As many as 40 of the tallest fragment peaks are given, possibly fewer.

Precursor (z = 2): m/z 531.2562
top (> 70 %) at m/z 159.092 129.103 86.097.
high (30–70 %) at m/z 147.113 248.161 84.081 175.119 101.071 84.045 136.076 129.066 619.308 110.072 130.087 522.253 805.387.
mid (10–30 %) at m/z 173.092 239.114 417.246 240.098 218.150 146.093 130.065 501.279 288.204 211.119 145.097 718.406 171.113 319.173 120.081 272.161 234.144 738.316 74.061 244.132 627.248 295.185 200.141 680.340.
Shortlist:
#1 QQWSDAQAK - 0.99
Modifications: none
Chemical formula: C45H68N14O16
Calculated mass: 1060.4938 Da
Error: +3.8 ppm
Order not shown by the fragments: S4-D5, A6-Q7
Labelled peaks:
84.045  Imm-Q-NH3
84.081  Imm-K-NH3
101.071  a1
129.103  y1-H2O
130.087  y1-NH3
147.113  y1
159.092  Imm-W
200.141  y2-H2O
218.150  y2
239.114  b2-H2O
240.098  b2-NH3
417.246  y4
522.253  precursor-H2O 2+
619.308  y6
627.248  b5-H2O
805.387  y7

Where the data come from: Enzyme: trypsin. Fragmentation technique: HCD.